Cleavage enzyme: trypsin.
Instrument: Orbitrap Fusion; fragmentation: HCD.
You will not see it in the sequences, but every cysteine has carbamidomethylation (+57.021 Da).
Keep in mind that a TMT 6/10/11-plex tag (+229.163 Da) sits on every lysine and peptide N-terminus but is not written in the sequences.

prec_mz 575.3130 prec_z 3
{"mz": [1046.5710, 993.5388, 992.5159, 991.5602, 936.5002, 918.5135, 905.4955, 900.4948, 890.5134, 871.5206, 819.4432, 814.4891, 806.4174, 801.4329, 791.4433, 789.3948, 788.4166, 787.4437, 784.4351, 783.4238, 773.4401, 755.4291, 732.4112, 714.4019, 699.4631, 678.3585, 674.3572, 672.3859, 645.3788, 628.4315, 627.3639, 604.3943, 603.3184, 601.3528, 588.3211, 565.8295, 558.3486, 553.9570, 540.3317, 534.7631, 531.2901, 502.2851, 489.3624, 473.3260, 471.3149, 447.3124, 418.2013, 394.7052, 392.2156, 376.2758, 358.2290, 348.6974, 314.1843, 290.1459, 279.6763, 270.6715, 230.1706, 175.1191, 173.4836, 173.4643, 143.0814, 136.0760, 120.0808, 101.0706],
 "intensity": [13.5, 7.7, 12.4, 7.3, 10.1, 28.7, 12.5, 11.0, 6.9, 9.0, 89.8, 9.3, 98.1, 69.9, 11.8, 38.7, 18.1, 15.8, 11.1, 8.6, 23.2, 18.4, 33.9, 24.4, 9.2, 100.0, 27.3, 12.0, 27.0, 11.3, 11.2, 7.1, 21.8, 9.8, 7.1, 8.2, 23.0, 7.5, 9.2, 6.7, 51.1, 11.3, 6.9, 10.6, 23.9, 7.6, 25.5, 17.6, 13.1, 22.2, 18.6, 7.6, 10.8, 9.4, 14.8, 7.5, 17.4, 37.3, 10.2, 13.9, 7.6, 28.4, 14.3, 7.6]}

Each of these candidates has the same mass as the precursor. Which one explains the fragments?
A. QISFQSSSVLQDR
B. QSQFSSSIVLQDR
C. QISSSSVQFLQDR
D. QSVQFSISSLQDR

Choice C (QISSSSVQFLQDR). The counts of b and y ions that match are 7 for A, 5 for B, 16 for C and 7 for D.

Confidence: 99%
Fragment assignments:
| m/z | ion |
|---|---|
| 101.0706 | imm(Q) |
| 120.0808 | imm(F) |
| 175.1191 | y1 |
| 230.1706 | cleaved tag |
| 290.1459 | y2 |
| 358.2290 | b1 |
| 394.7052 | y6-H2O++ |
| 418.2013 | y3 |
| 471.3149 | b2 |
| 531.2901 | y4 |
| 540.3317 | b3-H2O |
| 558.3486 | b3 |
| 627.3639 | b4-H2O |
| 645.3788 | b4 |
| 678.3585 | y5 |
| 714.4019 | b5-H2O |
| 732.4112 | b5 |
| 789.3948 | y6-NH3 |
| 791.4433 | a6 |
| 801.4329 | b6-H2O |
| 806.4174 | y6 |
| 819.4432 | b6 |
| 890.5134 | a7 |
| 900.4948 | b7-H2O |
| 905.4955 | y7 |
| 918.5135 | b7 |
| 992.5159 | y8 |
| 1046.5710 | b8 |